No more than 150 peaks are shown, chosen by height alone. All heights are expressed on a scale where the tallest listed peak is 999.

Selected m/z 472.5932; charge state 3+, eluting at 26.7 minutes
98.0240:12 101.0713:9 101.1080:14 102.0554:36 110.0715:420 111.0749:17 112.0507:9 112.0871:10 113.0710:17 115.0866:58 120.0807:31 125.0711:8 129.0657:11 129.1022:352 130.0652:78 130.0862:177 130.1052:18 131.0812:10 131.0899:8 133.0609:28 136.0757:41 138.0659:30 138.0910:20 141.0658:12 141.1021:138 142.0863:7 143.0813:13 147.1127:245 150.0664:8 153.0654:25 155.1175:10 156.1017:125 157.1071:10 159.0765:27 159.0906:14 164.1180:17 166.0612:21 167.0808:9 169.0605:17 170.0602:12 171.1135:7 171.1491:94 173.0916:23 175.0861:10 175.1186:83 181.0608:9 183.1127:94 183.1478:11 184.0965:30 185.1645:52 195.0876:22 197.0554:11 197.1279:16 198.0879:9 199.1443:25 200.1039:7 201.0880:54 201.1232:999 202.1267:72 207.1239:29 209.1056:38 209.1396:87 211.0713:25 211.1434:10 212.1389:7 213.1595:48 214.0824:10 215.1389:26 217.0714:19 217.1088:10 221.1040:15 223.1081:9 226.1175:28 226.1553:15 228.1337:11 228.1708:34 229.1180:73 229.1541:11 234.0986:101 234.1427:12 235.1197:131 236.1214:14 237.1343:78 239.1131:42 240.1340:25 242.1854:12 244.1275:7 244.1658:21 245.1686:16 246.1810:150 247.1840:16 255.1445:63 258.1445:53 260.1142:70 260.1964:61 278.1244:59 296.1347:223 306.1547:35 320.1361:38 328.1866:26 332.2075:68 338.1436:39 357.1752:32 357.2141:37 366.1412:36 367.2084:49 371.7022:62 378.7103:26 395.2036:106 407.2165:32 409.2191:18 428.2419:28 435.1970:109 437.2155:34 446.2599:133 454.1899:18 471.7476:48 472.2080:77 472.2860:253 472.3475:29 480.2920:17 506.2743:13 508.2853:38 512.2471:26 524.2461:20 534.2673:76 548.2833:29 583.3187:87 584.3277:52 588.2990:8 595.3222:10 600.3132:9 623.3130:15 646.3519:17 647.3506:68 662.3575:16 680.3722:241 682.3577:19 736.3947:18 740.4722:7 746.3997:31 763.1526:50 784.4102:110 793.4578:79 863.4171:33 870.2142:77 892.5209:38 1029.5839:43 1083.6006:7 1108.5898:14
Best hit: DIGTHVLPHAEVK (99%)
Modified residues: none
Elemental formula: C63H102N18O19
Monoisotopic mass: 1414.7569 Da
Error: +0.6 ppm
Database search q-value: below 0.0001
Organism: Priestia megaterium
Measured neutral mass: 1414.758 Da
Residues whose order the peaks leave open: D1-I2, G3-T4, A10-E11
Fragment assignments:
- imm. K, 101.1080
- imm. E, 102.0554
- imm. H, 110.0715
- imm. H M+1, 111.0749
- y1-18, 129.1022
- y1-17, 130.0862
- y1-18 M+1, 130.1052
- internal GT-28, 131.0812
- y1-17 M+1, 131.0899
- internal GT-18, 141.0658
- y1, 147.1127
- internal GT, 159.0765
- internal IG, 171.1135
- internal AE-28, 173.0916
- internal LP-28, 183.1478
- internal VL-28, 185.1645
- internal AE, 201.0880
- a2, 201.1232
- a2 M+1, 202.1267
- internal PH-28, 207.1239
- internal HV-28, 209.1396
- internal LP, 211.1434
- internal VL, 213.1595
- internal TH-18, 221.1040
- y2-18, 228.1708
- b2, 229.1180
- y2-17, 229.1541
- internal PH, 235.1197
- internal PH M+1, 236.1214
- internal HV, 237.1343
- internal TH, 239.1131
- y2, 246.1810
- y2 M+1, 247.1840
- a3, 258.1445
- internal GTH-18, 278.1244
- internal GTH, 296.1347
- internal PHA, 306.1547
- internal HAE-18, 320.1361
- internal HAE, 338.1436
- y3-18, 357.2141
- internal GTHV, 395.2036
- internal IGTH, 409.2191
- internal PHAE, 435.1970
- internal HAEV, 437.2155
- y4, 446.2599
- b5, 524.2461
- internal PHAEV, 534.2673
- y5, 583.3187
- y5 M+1, 584.3277
- a6, 595.3222
- b6, 623.3130
- y6-18, 662.3575
- y6, 680.3722
- b7, 736.3947
- y7, 793.4578
- y8, 892.5209
- y9, 1029.5839

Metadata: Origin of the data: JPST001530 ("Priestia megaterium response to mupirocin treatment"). Taxon: Priestia megaterium NBRC 15308 = ATCC 14581. Experimental condition: strain: NBRC 15308 (ATCC 14581). Protein digestion was performed with trypsin. Note that the instrument was Q Exactive.